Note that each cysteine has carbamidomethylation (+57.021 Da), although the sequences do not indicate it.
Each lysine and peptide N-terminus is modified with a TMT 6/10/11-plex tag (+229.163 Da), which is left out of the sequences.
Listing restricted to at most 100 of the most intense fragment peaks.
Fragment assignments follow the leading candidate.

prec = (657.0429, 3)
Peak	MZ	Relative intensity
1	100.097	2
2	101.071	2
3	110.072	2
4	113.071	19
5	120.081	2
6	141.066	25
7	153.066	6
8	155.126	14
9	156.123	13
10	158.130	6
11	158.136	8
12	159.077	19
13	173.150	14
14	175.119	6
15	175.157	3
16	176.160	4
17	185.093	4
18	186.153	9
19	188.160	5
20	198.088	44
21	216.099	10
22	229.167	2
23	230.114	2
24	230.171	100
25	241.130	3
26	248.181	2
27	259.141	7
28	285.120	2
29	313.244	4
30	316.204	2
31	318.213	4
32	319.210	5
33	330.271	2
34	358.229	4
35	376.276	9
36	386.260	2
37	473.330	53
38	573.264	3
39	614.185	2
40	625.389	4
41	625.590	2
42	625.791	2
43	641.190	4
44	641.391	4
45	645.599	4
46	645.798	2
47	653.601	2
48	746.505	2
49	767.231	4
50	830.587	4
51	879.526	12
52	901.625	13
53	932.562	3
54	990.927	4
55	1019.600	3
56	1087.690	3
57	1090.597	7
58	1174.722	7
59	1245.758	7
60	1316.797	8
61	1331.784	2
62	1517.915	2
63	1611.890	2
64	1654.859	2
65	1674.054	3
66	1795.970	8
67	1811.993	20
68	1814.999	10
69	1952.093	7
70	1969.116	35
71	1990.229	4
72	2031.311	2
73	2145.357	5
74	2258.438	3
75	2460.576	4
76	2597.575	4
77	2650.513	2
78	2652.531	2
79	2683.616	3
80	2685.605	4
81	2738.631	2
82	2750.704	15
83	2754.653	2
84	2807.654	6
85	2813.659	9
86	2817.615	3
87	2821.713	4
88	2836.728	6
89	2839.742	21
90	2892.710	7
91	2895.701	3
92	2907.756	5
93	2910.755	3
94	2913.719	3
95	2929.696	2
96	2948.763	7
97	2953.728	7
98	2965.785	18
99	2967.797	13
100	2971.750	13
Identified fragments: 175.119 y1; 879.526 y5; 1611.890 y9; 358.229 b1; 1090.597 b5; 1969.116 prec; 101.071 Q immonium; 120.081 F immonium; 230.171 tag ion
Likeliest peptide: QMKEDAEKFR 90%
Modifications: only the fixed ones
Chemical formula: C78[13C]12H148N19[15N]3O24S
Precursor mass error: -0.1 ppm
Neutral mass: 1968.107 Da

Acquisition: Organism(s): Homo sapiens. Recorded for this sample: strain: iPSC line with NKX2-1 GFP and SFTPC tdTomato reporters; material: iPSC-derived alveolar epithelial type 2 cells; genotype: doxycycline-inducible KRAS G12D in AAVS1; extract: whole proteome; tmt mix: doxycycline vs vehicle. The protein sample was treated with trypsin for digestion. MS used: Q Exactive HF-X. Charge deconvolution was applied to those fragments whose charge was readable.